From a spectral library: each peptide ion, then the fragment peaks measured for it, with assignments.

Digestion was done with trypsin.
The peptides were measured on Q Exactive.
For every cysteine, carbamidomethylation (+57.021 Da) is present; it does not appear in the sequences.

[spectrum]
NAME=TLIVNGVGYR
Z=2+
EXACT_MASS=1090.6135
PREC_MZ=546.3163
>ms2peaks
101.071=2;
102.055=4;
110.072=52;
119.049=6;
120.081=11;
129.102=12 [int. GV-CO];
136.076=100 [immonium Y];
141.102=3;
147.113=3;
157.097=3 [int. GV];
159.076=5;
175.119=5 [y1];
186.123=5;
187.072=2;
187.144=26 [a2];
192.102=26;
215.139=21 [b2];
225.099=5;
237.124=10;
265.119=5;
267.110=5;
272.629=2;
340.164=3;
354.204=3;
395.204=4 [y3];
443.349=8;
486.305=35;
492.593=3;
551.287=4 [y5];
587.353=13;
665.337=23 [y6];
681.374=4;
692.354=3;
764.408=26 [y7];
837.493=4;
877.485=25 [y8];
952.522=6
Match probability: 99%